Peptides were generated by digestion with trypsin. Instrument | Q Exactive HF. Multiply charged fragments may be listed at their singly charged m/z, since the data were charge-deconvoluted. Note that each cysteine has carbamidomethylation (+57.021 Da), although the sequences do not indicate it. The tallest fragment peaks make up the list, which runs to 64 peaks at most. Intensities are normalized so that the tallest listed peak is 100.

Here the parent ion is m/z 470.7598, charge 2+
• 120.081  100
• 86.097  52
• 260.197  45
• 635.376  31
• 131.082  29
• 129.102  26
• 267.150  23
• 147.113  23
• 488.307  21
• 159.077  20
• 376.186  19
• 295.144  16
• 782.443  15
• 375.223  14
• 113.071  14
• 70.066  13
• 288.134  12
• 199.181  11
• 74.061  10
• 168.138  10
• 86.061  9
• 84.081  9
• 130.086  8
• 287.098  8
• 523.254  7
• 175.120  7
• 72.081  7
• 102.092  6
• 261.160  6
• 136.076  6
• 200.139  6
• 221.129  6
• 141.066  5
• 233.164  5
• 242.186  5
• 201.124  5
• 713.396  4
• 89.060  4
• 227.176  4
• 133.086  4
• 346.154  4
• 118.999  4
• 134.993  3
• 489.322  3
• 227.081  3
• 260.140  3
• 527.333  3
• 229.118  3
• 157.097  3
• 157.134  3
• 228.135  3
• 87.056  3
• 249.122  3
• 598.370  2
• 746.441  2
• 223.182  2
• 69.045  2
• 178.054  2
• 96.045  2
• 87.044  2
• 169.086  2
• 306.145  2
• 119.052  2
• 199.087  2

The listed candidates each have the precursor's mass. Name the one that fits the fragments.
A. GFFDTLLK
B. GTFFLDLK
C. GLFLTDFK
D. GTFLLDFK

B (GTFFLDLK). A count of matched b and y ions gives 2 for A, 8 for B, 1 for C and 5 for D.

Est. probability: 0.99
Peak labels:
120.08  imm. F
86.10  imm. L/I
260.20  y(2)+
635.38  y(5)+
131.08  a(2)+
129.10  y(1)-H2O+
267.15  internal FF-CO
147.11  y(1)+
488.31  y(4)+
159.08  b(2)+
376.19  internal FLD
295.14  internal FF
782.44  y(6)+
375.22  y(3)+
288.13  b(3)-H2O+
74.06  imm. T
84.08  imm. K-NH3
130.09  y(1)-NH3+
523.25  internal FFLD
261.16  internal FL
221.13  internal TF-CO
141.07  b(2)-H2O+
233.16  internal FL-CO
242.19  y(2)-H2O+
201.12  internal LD-CO
229.12  internal LD
249.12  internal TF
306.15  b(3)+